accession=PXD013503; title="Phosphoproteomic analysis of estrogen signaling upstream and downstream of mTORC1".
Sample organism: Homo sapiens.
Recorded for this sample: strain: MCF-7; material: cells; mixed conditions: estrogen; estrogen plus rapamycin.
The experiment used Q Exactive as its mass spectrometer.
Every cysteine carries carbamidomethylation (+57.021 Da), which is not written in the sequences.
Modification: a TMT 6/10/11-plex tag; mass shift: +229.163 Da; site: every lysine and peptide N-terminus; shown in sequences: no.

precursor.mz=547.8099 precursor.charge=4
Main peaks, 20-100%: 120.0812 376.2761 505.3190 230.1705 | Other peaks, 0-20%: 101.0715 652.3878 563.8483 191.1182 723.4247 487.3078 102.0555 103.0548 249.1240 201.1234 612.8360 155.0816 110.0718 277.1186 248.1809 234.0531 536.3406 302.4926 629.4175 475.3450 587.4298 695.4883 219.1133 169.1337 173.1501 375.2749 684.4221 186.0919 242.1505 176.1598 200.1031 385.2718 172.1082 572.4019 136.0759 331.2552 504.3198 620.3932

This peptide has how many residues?
12 residues long.

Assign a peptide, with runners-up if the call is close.
KIS[+79.9663]LEDIQAFEK
Confidence: almost certain
Close rivals: -

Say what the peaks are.
120.0812 = imm F; 376.2761 = y1; 505.3190 = y2; 230.1705 = whole tag; 101.0715 = imm Q; 652.3878 = y3; 563.8483 = b6-98^2; 191.1182 = internal AF-28; 723.4247 = y4; 487.3078 = y2-18; 102.0555 = imm E; 249.1240 = internal FE-28; 612.8360 = b6^2; 277.1186 = internal FE; 587.4298 = b1; 219.1133 = internal AF; 684.4221 = b8-98^2; 242.1505 = internal IQ; 200.1031 = internal QA; 385.2718 = b3-98^2; 172.1082 = internal QA-28; 620.3932 = b7-98^2

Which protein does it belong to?
DnaJ homolog subfamily C member 9 (DNAJC9, Q8WXX5), residues 107 to 118.

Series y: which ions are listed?
y1, y2, y3 and y4.

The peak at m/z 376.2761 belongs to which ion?
m/z 376.2761, ion y1, the last residue (K), charge 1+.